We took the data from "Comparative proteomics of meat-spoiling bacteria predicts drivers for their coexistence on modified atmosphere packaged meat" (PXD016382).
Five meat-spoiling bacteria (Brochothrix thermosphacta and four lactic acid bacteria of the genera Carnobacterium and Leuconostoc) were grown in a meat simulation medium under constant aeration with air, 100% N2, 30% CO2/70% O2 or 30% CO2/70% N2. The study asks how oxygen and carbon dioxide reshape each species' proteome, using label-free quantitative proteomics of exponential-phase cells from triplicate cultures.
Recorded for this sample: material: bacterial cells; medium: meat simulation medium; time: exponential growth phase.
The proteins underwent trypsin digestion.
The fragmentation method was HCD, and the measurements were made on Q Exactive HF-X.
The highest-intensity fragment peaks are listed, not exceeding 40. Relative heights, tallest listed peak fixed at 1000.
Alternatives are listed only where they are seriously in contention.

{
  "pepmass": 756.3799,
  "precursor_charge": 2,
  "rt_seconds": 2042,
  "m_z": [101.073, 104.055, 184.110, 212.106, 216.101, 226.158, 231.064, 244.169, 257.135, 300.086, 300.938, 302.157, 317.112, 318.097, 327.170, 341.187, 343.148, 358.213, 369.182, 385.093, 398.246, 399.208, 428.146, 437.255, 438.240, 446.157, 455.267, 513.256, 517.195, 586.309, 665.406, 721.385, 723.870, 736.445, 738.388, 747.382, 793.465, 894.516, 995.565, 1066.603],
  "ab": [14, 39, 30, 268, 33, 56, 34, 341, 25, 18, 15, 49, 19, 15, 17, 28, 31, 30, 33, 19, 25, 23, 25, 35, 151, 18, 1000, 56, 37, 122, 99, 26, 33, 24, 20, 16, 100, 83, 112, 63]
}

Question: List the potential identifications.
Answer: DDSQATTGAPLGPGPK
Estimated confidence: very high

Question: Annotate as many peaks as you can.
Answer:
mz,ion
101.07,imm(Q)
212.11,int GPG
216.10,int SQ
226.16,y(2)-H2O
231.06,b(2)
244.17,y(2)
300.09,b(3)-H2O
318.10,b(3)
327.17,int TGAP
398.25,y(4)
428.15,b(4)-H2O
438.24,y(5)-NH3
446.16,b(4)
455.27,y(5)
517.20,b(5)
665.41,y(7)
736.45,y(8)
747.38,parent-H2O 2+
793.47,y(9)
894.52,y(10)
995.57,y(11)
1066.60,y(12)